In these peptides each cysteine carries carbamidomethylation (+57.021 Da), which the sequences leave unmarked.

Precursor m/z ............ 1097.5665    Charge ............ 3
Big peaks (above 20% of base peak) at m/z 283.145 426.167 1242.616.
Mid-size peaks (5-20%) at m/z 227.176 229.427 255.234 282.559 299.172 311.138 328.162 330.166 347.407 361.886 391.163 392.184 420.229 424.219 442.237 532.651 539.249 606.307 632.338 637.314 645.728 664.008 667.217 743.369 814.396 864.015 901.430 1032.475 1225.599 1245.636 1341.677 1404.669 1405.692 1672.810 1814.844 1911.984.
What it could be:
#1 FYDLLAQQAILSLESEQVPLMSAHWCLK, 0.90
Bond coverage: 12 of 27
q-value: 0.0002
Protein match: Nucleoporin Nup37 (NUP37, Q8NFH4)
Protein positions: 192-219
Observed mass: 3289.678 Da
Assigned peaks: y10 (1242.616) | b3 (426.167) | a2 (283.145) | b2 (311.138) | y11 (1341.677) | y5 (743.369) | y7 (901.430) | y8 (1032.475) | b4 (539.249) | y15 (1814.844) | internal PLMSAH (637.314) | internal AQQ (328.162) | y4 (606.307) | internal LL (227.176) | y3 (420.229) | y10-NH3 (1225.599) | y6 (814.396) | internal SLE (330.166) | internal YDL (392.184)

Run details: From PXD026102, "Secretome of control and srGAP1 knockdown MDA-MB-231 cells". Material from Homo sapiens was analysed. Sample conditions: strain: MDA-MB-231; material: conditioned medium (secretome); health: breast cancer; time: 48 h conditioning. The sample was digested using trypsin. Measured on Q Exactive HF.